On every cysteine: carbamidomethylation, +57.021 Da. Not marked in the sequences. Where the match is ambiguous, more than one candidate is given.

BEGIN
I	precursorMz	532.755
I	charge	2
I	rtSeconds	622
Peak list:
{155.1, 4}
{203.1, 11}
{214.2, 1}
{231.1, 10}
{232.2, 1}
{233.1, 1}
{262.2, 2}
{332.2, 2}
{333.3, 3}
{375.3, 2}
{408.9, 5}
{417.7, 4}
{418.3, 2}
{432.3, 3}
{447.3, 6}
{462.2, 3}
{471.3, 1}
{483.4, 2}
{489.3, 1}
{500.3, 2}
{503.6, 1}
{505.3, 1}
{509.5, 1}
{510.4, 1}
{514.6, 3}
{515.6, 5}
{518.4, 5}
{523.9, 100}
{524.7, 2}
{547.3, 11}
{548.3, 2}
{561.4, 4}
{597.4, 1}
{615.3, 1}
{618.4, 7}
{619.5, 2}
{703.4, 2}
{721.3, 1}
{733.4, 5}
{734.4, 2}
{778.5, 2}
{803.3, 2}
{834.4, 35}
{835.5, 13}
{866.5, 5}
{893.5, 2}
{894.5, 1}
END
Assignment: VMTDAN[Deamidated]GISR
Probability: 99%
Other candidates: none
PTMs: deamidation on N6
Molecular formula: C42H73N13O17S
Theoretical neutral mass: 1063.4968 Da
Share of listed intensity explained: 81%
Protein's organism: Trypanosoma brucei
Residues the ladder does not order: S9-R10
Matched peaks: 262.2 = y2 +SR, 375.3 = y3 +I, 432.3 = y4 +G, 547.3 = y5 +N[Deamidated], 618.4 = y6 +A, 733.4 = y7 +D, 834.4 = y8 +T, 417.7 = y8^2, 483.4 = y9^2 +M, 231.1 = b2 +VM, 332.2 = b3 +T, 447.3 = b4 +D, 518.4 = b5 +A, 408.9 = y8-18^2, 203.1 = a2, 523.9 = precursor-18^2, 548.3 = y5 M+1, 619.5 = y6 M+1, 734.4 = y7 M+1, 835.5 = y8 M+1

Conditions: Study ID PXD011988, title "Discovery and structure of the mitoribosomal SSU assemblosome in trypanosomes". Sample organism: Trypanosoma brucei brucei TREU927. Cleaved with trypsin. The experiment used LTQ Orbitrap Elite as its mass spectrometer. Fragment tolerance: 0.5 m/z.